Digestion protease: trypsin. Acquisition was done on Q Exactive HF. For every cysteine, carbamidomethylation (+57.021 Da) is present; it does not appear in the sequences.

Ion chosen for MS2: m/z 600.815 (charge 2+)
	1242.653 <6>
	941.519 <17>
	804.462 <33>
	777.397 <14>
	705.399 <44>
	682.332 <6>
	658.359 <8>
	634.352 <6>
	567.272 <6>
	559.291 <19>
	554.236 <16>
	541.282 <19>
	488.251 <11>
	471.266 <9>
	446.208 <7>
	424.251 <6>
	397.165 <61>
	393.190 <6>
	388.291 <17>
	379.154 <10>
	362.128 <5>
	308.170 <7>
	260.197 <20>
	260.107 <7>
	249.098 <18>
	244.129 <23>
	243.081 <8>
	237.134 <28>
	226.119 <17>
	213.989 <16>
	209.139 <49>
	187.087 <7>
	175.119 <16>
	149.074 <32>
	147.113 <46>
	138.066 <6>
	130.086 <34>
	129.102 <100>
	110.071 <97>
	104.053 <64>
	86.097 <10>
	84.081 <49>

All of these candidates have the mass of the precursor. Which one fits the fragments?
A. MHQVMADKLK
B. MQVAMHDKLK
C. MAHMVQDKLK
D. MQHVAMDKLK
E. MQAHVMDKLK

Answer: D
b and y ions matched to peaks: 6 for A, 6 for B, 3 for C, 11 for D and 8 for E.

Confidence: very strong
Labelled peaks:
y1-18 129.102
immonium H 110.071
immonium M 104.053
b3 397.165
immonium K-17 84.081
HV-28 internal 209.139
y1 147.113
y6 705.399
y1-17 130.086
y7 804.462
HV internal 237.134
DK internal 244.129
y2 260.197
y3 388.291
y8 941.519
MDKL internal 488.251
immonium L/I 86.097
b3-18 379.154
y8^2 471.266
b2-17 243.081
b2 260.107
AMDK internal 446.208
HVA internal 308.170
y5 634.352
b5 567.272